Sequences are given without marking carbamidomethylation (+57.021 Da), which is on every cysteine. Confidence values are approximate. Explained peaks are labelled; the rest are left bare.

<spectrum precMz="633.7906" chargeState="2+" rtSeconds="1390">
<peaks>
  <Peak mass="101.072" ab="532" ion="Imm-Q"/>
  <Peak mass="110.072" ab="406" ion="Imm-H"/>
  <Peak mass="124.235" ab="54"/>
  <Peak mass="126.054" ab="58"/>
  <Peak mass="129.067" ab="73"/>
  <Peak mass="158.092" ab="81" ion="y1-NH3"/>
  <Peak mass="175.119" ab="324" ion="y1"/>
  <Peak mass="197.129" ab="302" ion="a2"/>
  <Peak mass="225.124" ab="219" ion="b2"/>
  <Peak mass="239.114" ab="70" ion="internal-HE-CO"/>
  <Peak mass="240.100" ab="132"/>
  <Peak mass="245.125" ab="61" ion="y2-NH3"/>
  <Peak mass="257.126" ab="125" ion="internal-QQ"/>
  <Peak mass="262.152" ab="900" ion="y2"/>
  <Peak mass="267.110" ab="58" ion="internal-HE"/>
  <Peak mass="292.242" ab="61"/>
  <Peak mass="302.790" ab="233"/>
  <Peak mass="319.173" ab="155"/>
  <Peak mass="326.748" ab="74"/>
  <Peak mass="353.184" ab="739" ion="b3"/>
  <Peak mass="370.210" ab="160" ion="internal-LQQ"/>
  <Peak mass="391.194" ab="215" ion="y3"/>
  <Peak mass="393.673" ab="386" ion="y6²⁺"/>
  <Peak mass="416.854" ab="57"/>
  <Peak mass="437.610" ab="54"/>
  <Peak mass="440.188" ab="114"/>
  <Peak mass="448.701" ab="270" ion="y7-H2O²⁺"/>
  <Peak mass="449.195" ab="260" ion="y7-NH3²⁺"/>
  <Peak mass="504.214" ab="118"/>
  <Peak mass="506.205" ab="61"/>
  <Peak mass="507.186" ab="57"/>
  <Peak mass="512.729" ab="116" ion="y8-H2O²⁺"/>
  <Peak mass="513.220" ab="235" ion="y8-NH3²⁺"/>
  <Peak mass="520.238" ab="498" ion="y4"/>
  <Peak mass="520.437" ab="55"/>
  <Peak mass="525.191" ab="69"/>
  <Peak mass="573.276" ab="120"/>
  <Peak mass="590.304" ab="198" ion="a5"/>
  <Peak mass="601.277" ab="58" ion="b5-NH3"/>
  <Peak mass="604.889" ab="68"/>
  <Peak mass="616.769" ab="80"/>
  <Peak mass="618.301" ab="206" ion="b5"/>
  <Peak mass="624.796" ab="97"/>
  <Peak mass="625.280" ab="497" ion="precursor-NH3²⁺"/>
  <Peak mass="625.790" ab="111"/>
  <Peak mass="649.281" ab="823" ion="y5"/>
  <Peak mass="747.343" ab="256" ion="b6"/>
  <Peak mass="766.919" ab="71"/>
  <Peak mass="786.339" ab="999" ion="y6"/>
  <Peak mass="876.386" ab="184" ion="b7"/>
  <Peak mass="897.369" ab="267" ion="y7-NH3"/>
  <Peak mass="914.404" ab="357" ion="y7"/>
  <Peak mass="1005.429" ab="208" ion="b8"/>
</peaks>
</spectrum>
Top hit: [Gln->pyro-Glu]-QLQQHEEESR
Confidence in the match: confident, 99%
PTMs: cyclisation to pyroglutamate on the N-terminus; Formula: C51H79N17O21; Theoretical neutral mass: 1265.5636 Da; Explained intensity: 84%; Cleavages seen: 8 of 9; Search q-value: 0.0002; Protein match: Small ribosomal subunit protein mS31 (Mrps31, B0BN56); Organism: Rattus norvegicus

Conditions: The study's record names Mus musculus and Rattus norvegicus. Brain or neuron membrane fractions solubilized in CL-91, affinity-purified, run briefly on SDS-PAGE, lanes cut in two sections, in-gel trypsin digest; nanoLC C18, acetic acid/acetonitrile gradient, Orbitrap Elite (CID top10) or Q Exactive HF-X (HCD top25), positive mode. The digestion used trypsin. Peptides were fragmented with HCD.